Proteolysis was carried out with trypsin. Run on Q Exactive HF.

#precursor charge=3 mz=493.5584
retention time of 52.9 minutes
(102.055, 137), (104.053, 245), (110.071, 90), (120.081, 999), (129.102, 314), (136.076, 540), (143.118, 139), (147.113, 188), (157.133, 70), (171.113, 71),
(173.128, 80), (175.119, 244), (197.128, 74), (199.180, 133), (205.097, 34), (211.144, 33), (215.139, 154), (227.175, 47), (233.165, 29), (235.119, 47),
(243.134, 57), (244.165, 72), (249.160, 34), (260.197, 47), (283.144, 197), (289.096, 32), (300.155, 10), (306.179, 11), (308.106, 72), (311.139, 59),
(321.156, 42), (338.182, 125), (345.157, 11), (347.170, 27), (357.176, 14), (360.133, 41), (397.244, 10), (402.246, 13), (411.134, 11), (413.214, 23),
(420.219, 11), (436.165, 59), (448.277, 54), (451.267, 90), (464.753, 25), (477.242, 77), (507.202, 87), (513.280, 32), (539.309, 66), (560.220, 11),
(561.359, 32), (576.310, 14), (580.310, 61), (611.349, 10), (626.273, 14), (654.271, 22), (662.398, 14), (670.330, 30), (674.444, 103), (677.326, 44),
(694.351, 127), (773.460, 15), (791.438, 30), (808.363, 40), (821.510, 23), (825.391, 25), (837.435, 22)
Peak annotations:
m/z 102.055: imm E
m/z 104.053: imm M
m/z 120.081: imm F
m/z 136.076: imm Y
m/z 175.119: y1
m/z 215.139: internal EL-28
m/z 243.134: internal EL
m/z 289.096: internal C(+57.02)Q
m/z 308.106: b2
m/z 321.156: y2-17
m/z 338.182: y2
m/z 347.170: internal QAF
m/z 357.176: internal NEL
m/z 360.133: internal C(+57.02)QA
m/z 436.165: b3
m/z 451.267: y3
m/z 507.202: b4
m/z 580.310: y4
m/z 626.273: a5
m/z 654.271: b5
m/z 677.326: y5-17
m/z 694.351: y5
m/z 808.363: y6-17
m/z 825.391: y6
Putative IDs:
1) FC(+57.02)QAFMNELYR - very high
PTMs: carbamidomethylation on C2; Molecular formula: C66H95N17O18S2; Calculated mass: 1477.6482 Da; Error: +3.5 ppm; Matched intensity: 58%; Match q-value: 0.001; Neutral mass: 1477.653 Da